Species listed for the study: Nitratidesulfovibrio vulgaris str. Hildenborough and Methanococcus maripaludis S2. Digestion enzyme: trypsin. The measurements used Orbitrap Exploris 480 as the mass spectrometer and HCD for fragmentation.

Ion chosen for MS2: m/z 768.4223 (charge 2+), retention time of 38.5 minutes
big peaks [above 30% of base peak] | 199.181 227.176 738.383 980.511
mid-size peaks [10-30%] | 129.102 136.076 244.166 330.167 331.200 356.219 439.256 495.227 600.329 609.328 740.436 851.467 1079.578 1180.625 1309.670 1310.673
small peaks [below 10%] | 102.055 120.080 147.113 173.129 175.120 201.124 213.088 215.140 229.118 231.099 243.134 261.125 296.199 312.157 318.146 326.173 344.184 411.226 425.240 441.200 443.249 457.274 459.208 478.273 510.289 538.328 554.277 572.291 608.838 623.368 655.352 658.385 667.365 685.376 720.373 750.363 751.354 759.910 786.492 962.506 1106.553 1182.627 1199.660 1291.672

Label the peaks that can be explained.
- 102.06: imm E
- 120.08: imm F
- 129.10: y1-18
- 136.08: imm Y
- 147.11: y1
- 173.13: int. TV-28
- 199.18: a2
- 201.12: int. TV
- 213.09: int. ET-18
- 215.14: int. LE-28
- 227.18: b2
- 229.12: int. VE
- 231.10: int. ET
- 243.13: int. LE
- 244.17: y2
- 261.13: int. PY
- 312.16: int. ETV-18
- 326.17: int. LET-18
- 330.17: int. ETV
- 331.20: y3
- 344.18: int. LET
- 356.22: b3
- 439.26: b4-18
- 443.25: int. LETV
- 459.21: int. ETVE
- 495.23: int. PYFS
- 538.33: b5-18
- 667.37: b6-18
- 685.38: b6
- 720.37: y6-18
- 738.38: y6
- 759.91: p-17^2
- 851.47: y7
- 962.51: y8-18
- 980.51: y8
- 1079.58: y9
- 1180.63: y10
- 1309.67: y11
- 1310.67: y11+i

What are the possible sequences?
LLETVEIPYFSPK
ID confidence: 99%